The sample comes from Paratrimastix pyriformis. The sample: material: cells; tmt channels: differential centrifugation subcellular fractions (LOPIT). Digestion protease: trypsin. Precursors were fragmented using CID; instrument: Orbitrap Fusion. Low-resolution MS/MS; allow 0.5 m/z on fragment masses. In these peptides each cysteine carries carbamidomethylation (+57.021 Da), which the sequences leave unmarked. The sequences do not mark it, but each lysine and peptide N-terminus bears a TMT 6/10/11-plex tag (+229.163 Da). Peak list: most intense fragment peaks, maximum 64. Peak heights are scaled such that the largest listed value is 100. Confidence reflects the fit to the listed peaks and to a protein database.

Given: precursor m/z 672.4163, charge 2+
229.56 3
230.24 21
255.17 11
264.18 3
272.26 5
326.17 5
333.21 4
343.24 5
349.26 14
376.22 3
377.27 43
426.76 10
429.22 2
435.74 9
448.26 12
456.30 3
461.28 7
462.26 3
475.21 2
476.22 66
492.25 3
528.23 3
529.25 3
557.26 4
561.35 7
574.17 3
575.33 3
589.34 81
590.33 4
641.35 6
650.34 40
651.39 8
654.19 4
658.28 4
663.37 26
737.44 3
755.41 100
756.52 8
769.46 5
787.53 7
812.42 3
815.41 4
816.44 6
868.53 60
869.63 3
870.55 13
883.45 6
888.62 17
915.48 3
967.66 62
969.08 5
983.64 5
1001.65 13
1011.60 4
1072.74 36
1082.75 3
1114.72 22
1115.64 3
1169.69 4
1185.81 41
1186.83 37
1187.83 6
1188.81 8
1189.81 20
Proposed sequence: FVLPTTIAPR (99%)
Mods: only the fixed ones; Chemical formula: C61[13C]4H107N14[15N]O15; Error: +0.4 ppm; Intensity explained: 67%; Cleavages seen: 8 of 9; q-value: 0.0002; Protein: von Willebrand factor type A domain protein (PAPYR_825, A0ABQ8UZ18); Species: Paratrimastix pyriformis; Precursor neutral mass: 1342.818 Da; Order taken from the database: P4-T5
Peak labels:
255.17	y2-17
272.26	y2
326.17	y3-17
343.24	y3
349.26	a1
377.27	b1
448.26	a2
456.30	y4
476.22	b2
557.26	y5
561.35	a3
589.34	b3
590.33	b3+i
641.35	y6-17
663.37	precursor-18(2+)
737.44	y7-18
755.41	y7
756.52	y7+i
769.46	b5-18
787.53	b5
868.53	y8
869.63	y8+i
870.55	b6-18
888.62	b6
967.66	y9
983.64	b7-18
1001.65	b7
1072.74	b8
1169.69	b9